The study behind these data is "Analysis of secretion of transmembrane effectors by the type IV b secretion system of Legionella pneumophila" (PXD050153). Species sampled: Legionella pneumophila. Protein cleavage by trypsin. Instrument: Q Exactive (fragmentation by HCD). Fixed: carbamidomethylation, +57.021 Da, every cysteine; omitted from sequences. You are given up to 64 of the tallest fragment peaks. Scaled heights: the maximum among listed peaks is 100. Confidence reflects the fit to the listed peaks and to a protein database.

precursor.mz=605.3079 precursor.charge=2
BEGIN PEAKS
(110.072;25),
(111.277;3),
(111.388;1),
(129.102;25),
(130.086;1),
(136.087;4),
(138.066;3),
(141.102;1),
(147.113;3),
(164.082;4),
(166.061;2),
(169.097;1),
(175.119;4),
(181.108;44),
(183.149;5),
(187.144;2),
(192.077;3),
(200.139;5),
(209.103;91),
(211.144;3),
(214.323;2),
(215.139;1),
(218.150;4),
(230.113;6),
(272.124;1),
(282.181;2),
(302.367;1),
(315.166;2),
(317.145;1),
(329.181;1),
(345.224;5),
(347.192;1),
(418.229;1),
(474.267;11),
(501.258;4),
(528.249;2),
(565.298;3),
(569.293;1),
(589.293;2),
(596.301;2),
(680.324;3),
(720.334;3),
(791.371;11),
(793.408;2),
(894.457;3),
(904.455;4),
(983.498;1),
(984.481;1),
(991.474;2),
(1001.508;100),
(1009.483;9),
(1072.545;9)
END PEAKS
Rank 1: HAPIAMDEGLR (confidence 0.99)
Calculated monoisotopic mass: 1208.5972 Da
Precursor error: +3.3 ppm
Cleavages seen: 9 of 10
Source protein: Elongation factor Tu (tuf1, Q5ZYP5)
Protein positions: 366-376
Organism: Legionella pneumophila
Measured neutral mass: 1208.601 Da
Peptide ends: one end was not made by the enzyme
Ion assignments: 175.119 is y1; 345.224 is y3; 474.267 is y4; 589.293 is y5; 720.334 is y6; 791.371 is y7; 904.455 is y8; 1001.508 is y9; 501.258 is y9^2; 1072.545 is y10; 209.103 is b2; 983.498 is y9-18; 984.481 is y9-17; 181.108 is a2; 596.301 is prec-18^2; 141.102 is int. AP-28; 169.097 is int. AP; 183.149 is int. PI-28; 211.144 is int. PI; 282.181 is int. API; 528.249 is int. PIAMD; 110.072 is Imm-H